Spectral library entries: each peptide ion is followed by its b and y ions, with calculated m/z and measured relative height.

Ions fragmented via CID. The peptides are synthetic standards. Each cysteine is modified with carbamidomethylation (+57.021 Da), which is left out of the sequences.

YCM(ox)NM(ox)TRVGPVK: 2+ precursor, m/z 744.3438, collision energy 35
246.181 110 y2
324.101 60 b2
328.216 30 y6²⁺
343.234 40 y3
378.740 40 y7²⁺
400.255 30 y4
452.258 30 y8²⁺
471.137 310 b3
495.186 40 b7²⁺
499.324 599 y5
509.279 30 y9²⁺
544.720 60 b8²⁺
573.230 80 b9²⁺
582.797 80 y10²⁺
585.180 70 b4
621.757 200 b10²⁺
655.425 140 y6
662.812 160 y11²⁺
671.291 120 b11²⁺
732.215 999 b5
756.473 100 y7
833.263 20 b6
903.508 60 y8
989.364 599 b7
1017.551 30 y9
1088.432 20 b8
1145.454 30 b9
1164.586 30 y10
1242.506 210 b10
1324.617 140 y11
1341.575 380 b11

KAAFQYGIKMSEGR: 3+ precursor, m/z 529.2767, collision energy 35
175.119 20 y1
232.140 90 y2
354.179 30 y6²⁺
418.245 20 b4
439.232 20 y8²⁺
448.215 70 y4
504.287 20 b9²⁺
520.763 50 y9²⁺
569.807 10 b10²⁺
579.255 150 y5
584.793 40 y10²⁺
658.327 120 y11²⁺
677.845 80 b12²⁺
693.845 270 y12²⁺
706.356 20 b13²⁺
707.350 70 y6
709.367 20 b6
729.364 999 y13²⁺
766.388 20 b7
877.456 20 y8
879.472 60 b8
1040.519 20 y9

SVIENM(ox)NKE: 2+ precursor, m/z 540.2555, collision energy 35
187.108 222 b2
276.155 78 y2
300.192 122 b3
390.198 78 y3
390.663 22 y6²⁺
429.234 178 b4
447.205 999 y7²⁺
466.729 233 b8²⁺
496.740 44 y8²⁺
651.277 300 y5
690.313 44 b6
780.319 533 y6
804.356 67 b7
893.403 699 y7
932.451 244 b8

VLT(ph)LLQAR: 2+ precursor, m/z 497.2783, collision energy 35
175.119 60 y1
213.160 340 b2
246.156 200 y2
300.695 10 y5²⁺
374.215 729 y3
391.202 20 y6²⁺
394.174 220 b3
487.299 849 y4
507.258 50 b4
600.383 310 y5
620.342 100 b5
748.400 60 b6
781.397 999 y6
819.438 20 b7
894.481 50 y7

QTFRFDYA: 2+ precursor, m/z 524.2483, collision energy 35
230.114 10 b2
253.118 50 y2
377.182 20 b3
398.193 10 b6²⁺
460.219 10 y7²⁺
479.725 120 b7²⁺
515.214 999 y4
671.315 10 y5
795.378 30 b6
818.383 30 y6